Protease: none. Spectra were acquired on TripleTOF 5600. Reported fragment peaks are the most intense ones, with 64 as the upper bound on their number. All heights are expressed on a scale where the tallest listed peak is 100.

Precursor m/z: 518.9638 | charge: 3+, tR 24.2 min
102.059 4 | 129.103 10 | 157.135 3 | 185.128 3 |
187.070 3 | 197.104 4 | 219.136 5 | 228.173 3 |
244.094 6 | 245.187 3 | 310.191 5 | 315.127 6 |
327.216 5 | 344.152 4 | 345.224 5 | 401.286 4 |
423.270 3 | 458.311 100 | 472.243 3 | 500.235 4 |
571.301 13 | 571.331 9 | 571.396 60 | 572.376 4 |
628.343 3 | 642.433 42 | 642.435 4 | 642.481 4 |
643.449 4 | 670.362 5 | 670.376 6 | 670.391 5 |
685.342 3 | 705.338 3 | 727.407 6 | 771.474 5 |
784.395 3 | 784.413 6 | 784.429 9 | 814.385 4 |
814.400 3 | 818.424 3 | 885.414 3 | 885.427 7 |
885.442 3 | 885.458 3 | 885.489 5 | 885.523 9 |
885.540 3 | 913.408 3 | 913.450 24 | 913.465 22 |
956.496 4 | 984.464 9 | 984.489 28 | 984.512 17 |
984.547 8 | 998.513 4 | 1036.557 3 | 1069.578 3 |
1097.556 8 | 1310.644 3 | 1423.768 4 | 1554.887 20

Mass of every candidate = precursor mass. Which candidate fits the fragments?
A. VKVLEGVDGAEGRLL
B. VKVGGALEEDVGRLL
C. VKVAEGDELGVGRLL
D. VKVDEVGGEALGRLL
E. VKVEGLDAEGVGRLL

Answer: D
Matched b and y ions per candidate: 5 for A, 6 for B, 6 for C, 15 for D and 6 for E.

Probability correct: 99%
Matched peaks: 157.135 = internal-AL-CO | 185.128 = internal-AL | 187.070 = internal-GE | 228.173 = b2 | 244.094 = internal-GGE | 245.187 = y2 | 327.216 = internal-LGR | 401.286 = y3 | 458.311 = y4 | 472.243 = internal-KVDE | 571.301 = b5 | 571.396 = y5 | 642.433 = y6 | 670.376 = b6 | 727.407 = b7 | 771.474 = y7 | 784.413 = b8 | 885.523 = y9 | 913.465 = b9 | 984.489 = b10 | 1423.768 = b14 | 1554.887 = precursor